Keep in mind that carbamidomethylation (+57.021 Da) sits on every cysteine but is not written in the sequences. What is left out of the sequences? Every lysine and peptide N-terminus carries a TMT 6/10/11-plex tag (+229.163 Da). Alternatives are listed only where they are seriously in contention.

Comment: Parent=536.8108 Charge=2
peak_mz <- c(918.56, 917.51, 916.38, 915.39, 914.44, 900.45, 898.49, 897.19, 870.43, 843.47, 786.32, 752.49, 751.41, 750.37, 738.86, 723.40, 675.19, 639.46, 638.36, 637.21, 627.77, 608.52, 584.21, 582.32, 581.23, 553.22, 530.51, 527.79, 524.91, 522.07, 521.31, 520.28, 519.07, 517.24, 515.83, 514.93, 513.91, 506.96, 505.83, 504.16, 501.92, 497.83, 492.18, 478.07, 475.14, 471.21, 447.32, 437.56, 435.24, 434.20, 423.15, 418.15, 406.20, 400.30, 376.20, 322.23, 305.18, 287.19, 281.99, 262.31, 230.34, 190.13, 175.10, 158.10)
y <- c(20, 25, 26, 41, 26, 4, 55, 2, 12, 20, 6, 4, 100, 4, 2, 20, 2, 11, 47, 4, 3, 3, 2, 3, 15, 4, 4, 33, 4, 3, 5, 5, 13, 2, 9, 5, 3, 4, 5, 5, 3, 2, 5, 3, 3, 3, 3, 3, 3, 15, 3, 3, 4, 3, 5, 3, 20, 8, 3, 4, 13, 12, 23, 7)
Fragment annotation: 175.10 (y1); 322.23 (y2); 435.24 (y3); 492.18 (y4); 786.32 (y6); 287.19 (b1); 434.20 (b2); 581.23 (b3); 638.36 (b4); 751.41 (b5); 898.49 (b6); 158.10 (y1-NH3); 305.18 (y2-NH3); 406.20 (a2); 553.22 (a3); 723.40 (a5); 527.79 (parent-H2O^2); 582.32 (b3 isotope); 752.49 (b5 isotope)
ID: GFFGLFR
Certainty: firm
Other candidates: n/a
Elemental formula: C51[13C]4H78N11[15N]O10
Calculated monoisotopic mass: 1071.6068 Da
Intensity explained: 52%
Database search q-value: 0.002
Source protein: Viral life cyclerelated protein (PAPYR_4930, A0ABQ8UIS8)
Protein positions: 1014-1020
Protein's organism: Paratrimastix pyriformis
Neutral mass: 1071.607 Da
Termini: one end was not made by the enzyme
Stretches of unproven order: none

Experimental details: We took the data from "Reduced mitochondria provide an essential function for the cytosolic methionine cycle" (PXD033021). This one is from Paratrimastix pyriformis. Proteolysis: trypsin. Instrument: Orbitrap Fusion (fragmentation by CID). Low-resolution MS/MS; allow 0.5 m/z on fragment masses.